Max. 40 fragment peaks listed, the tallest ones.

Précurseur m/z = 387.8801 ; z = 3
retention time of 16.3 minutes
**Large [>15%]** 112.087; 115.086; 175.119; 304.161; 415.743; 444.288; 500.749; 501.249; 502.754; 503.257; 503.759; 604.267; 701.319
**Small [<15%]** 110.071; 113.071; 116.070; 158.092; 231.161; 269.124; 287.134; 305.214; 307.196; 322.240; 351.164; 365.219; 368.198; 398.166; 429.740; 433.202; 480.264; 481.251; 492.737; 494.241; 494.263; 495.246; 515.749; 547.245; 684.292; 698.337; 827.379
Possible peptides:
- [TMTpro]-RPGNEER [99%]
PTMs: a TMTpro tag on the N-terminus; Molecular formula: C41[13C]7H81N15[15N]2O16; Monoisotopic mass: 1160.6223 Da; Cleavages seen: 6 of 6; Protein match: GTPase-activating protein and VPS9 domain-containing protein 1 (GAPVD1, Q14C86); Protein's organism: Homo sapiens; Order not fixed by the main ion series: none
Explained peaks:
| m/z | ion |
|---|---|
| 112.087 | Imm-R-NH3 |
| 158.092 | y1-NH3 |
| 175.119 | y1 |
| 231.161 | b1++ |
| 269.124 | int(PGN) |
| 287.134 | y2-NH3 |
| 304.161 | y2 |
| 305.214 | intact tag |
| 351.164 | y6++ |
| 365.219 | b4++ |
| 398.166 | int(PGNE) |
| 429.740 | b5++ |
| 433.202 | y3 |
| 494.263 | b6++ |
| 547.245 | y4 |
| 604.267 | y5 |
| 684.292 | y6-NH3 |
| 701.319 | y6 |

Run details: The origin of the sample is Homo sapiens. Cleaved with trypsin. Fragment spectra were generated by HCD and measured on Orbitrap Exploris 480.